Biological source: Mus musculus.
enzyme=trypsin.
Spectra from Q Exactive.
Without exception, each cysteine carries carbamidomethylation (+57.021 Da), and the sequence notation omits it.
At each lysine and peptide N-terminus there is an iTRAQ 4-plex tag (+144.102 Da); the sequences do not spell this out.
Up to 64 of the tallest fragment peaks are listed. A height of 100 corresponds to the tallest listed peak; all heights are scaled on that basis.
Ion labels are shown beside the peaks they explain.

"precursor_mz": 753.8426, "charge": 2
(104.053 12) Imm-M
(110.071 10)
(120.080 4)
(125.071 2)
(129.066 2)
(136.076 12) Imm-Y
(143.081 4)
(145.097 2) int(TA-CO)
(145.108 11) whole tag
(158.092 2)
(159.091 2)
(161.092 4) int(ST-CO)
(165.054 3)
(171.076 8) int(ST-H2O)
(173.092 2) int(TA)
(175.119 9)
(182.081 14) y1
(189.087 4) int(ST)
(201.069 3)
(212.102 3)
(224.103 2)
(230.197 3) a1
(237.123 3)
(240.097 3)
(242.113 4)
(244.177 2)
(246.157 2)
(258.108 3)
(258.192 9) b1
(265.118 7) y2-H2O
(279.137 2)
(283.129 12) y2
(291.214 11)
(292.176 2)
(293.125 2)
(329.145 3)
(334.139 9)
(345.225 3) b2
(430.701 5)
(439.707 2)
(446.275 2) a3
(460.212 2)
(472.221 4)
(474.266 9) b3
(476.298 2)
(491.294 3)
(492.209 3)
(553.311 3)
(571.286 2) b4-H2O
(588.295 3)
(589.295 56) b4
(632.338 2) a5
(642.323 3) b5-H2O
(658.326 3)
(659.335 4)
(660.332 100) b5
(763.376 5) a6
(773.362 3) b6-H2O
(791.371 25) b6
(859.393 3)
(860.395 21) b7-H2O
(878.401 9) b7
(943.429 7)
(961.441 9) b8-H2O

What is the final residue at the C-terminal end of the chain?
Tyrosine, i.e. Y.

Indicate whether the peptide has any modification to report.
No, none.

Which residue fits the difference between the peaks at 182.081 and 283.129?
Observed 101.048, residue mass 101.048, matched to threonine (T).

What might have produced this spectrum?
- LSEDAMSTASSTY (prob. 99%)

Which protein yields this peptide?
Serine/threonine-protein phosphatase 4 regulatory subunit 1 (Ppp4r1, Q8K2V1), residues 939 to 951.

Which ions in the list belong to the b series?
b1, b2, b3, b4, b5, b6 and b7.

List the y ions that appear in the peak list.
y1 and y2.